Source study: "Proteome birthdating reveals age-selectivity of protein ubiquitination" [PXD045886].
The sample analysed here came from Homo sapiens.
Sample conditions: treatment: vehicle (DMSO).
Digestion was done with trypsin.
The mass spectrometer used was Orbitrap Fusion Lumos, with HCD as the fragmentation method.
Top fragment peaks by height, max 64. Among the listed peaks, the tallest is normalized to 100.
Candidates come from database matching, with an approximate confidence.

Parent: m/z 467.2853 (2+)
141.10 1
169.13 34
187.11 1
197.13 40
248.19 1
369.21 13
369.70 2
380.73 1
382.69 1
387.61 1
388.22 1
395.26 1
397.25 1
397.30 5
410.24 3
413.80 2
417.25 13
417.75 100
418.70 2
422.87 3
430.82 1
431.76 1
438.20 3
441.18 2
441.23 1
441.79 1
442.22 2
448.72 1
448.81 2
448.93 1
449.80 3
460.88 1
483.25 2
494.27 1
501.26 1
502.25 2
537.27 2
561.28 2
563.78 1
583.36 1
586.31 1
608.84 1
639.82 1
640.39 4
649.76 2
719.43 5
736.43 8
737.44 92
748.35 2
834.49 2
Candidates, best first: no peptide assigned